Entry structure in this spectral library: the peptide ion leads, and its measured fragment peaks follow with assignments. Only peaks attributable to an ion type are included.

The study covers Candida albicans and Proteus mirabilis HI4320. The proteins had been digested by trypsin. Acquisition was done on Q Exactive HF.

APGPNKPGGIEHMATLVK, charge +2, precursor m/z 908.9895
[
127.0868 : 272 "internal PG-CO"
129.1024 : 674 "y1-H2O"
130.0862 : 175 "y1-NH3"
141.1027 : 511 "a2"
147.1129 : 397 "y1"
155.0818 : 327 "internal PG"
169.0968 : 176 "b2"
203.0847 : 110 "internal MA"
208.1080 : 246 "b3-H2O"
212.1033 : 461 "internal PN"
215.1390 : 181 "internal TL"
226.1181 : 302 "b3"
243.1446 : 168 "internal NK"
246.1806 : 339 "y2"
323.1709 : 417 "b4"
340.1992 : 564 "internal PNK"
359.2651 : 190 "y3"
366.1753 : 186 "internal PGPN"
380.1924 : 354 "b9-NH3++"
397.2187 : 238 "internal GPNK"
420.1877 : 240 "b5-NH3"
437.2153 : 125 "b5"
454.2309 : 103 "internal PGGIE"
460.3118 : 365 "y4"
494.2707 : 563 "internal PGPNK"
531.3485 : 182 "y5"
548.2877 : 111 "b6-NH3"
565.3089 : 396 "b6"
578.2977 : 168 "b12++"
591.2875 : 280 "internal PGGIEH"
662.3845 : 226 "y6"
721.3441 : 122 "b15-NH3++"
799.4504 : 189 "y7"
1018.5345 : 228 "b11"
1252.6648 : 1000 "y12"
]
Certainty: confident

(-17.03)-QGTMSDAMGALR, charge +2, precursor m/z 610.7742
[
175.1187 : 1000 "y1"
270.1078 : 519 "b3"
416.2621 : 670 "y4"
547.2991 : 755 "y5"
618.3332 : 675 "y6"
820.3978 : 884 "y8"
]
Certainty: confident